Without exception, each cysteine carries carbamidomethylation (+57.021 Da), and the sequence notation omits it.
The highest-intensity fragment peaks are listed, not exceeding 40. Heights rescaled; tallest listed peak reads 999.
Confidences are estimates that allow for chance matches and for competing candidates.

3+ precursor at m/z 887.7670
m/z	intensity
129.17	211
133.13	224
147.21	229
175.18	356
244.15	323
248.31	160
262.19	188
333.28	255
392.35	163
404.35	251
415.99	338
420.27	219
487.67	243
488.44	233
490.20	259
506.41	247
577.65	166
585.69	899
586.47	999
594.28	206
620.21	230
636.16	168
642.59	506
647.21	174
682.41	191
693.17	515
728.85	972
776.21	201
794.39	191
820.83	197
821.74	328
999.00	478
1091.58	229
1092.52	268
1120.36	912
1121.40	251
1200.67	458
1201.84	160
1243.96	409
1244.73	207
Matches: {"SSSCGDAELLGQATLPVGSPSRPMSR isolated at M+1": "80%", "SSSCGDAELLGQ(+0.98)ATLPVGSPSRPMSR": "5%"}
Source protein: Phospholipid transfer protein C2CD2L (C2cd2l, Q80X80)
Position in protein: 356-381
Species: Mus musculus
Measured neutral mass: 2660.279 Da (M+1 peak)
Peak labels (best match): 728.85 y14++, 1120.36 y22++, 585.69 y17+++, 693.17 y13++, 642.59 y12++, 999.00 y19++ or b21-H2O++, 1243.96 y24++ or b25++, 175.18 y1, 415.99 y7++, 244.15 b3-H2O or y2-H2O, 490.20 y4, 333.28 b7++, 147.21 a2, 1091.58 y21++, 594.28 b6, 776.21 b8-H2O, 820.83 y16++, 794.39 b8 or b16++, 262.19 y2 or b3, 647.21 b7-H2O

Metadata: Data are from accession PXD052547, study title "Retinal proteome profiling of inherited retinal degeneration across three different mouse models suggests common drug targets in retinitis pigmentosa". The sample material stems from Mus musculus. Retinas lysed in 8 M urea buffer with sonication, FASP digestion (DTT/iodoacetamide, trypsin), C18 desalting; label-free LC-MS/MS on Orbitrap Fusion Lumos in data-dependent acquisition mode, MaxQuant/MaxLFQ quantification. Sample details: material: retina; genotype: RhoP23H/WT heterozygous; health: retinitis pigmentosa model (autosomal dominant). The protein sample was treated with trypsin for digestion. Instrument: Orbitrap Fusion Lumos, HCD. MS2 resolution: low (0.5 m/z tolerance).